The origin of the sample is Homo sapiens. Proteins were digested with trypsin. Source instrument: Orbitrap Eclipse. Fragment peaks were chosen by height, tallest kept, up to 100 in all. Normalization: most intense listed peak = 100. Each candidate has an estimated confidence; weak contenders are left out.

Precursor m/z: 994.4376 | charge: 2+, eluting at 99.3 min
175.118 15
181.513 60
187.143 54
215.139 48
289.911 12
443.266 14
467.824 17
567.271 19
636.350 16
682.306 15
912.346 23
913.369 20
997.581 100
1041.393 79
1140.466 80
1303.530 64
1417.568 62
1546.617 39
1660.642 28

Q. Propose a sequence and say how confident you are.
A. TLLNENYVEDDDNMFR (prob. 0.99)

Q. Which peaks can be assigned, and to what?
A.
175.12  y1
567.27  y4
682.31  y5
912.35  y7
1041.39  y8
1140.47  y9
1303.53  y10
1417.57  y11
1546.62  y12
1660.64  y13
215.14  b2
187.14  a2

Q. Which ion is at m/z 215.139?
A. m/z 215.139 = b2; the first 2 residues (TL), charge 1+.

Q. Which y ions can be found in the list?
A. y1, y4, y5, y7, y8, y9, y10, y11, y12 and y13.

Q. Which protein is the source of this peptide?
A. Glycylpeptide N-tetradecanoyltransferase 1 (NMT1, P30419), residues 174 to 189 (shared; other genes: 1).